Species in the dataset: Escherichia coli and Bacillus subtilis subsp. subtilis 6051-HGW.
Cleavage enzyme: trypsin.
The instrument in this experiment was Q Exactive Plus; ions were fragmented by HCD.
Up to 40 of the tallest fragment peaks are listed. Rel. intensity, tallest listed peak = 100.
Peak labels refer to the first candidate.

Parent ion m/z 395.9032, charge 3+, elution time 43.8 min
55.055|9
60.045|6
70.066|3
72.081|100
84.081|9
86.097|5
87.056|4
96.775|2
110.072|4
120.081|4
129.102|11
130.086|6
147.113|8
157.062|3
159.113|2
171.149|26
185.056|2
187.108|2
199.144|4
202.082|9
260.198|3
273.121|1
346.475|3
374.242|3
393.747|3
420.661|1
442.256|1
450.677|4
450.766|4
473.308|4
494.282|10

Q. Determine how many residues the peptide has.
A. Residue count: 11.

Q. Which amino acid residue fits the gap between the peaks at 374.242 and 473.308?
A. Gap: 99.066 | Match: valine (V) | Residue mass: 99.068

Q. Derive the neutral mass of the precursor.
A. It is 1184.688 Da, since (m/z − 1.00728) × 3 gives that value.

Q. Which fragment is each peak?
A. 147.113 = y1 +K, 260.198 = y2 +L, 374.242 = y3 +N, 473.308 = y4 +V, 393.747 = y7++ +ANK, 450.766 = y8++ +N, 494.282 = y9++ +S, 199.144 = b2 +VV, 129.102 = y1-H2O, 130.086 = y1-NH3, 442.256 = y8-NH3++, 171.149 = a2, 159.113 = int VS-CO, 187.108 = int VS, 202.082 = int SN, 273.121 = int SNA, 60.045 = immonium S, 72.081 = immonium V, 84.081 = immonium K-NH3, 86.097 = immonium L/I, 87.056 = immonium N

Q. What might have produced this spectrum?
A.
#1 VVSNANKVNLK - very high, 99%

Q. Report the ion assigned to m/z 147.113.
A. You are looking at y1 at m/z 147.113, which corresponds to the last residue (K), charge 1+.

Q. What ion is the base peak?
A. What appears at m/z 72.081 is immonium V, namely the immonium ion of valine.

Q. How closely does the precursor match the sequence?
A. That is an error of 0.0 ppm, since the calculated m/z is 395.9032.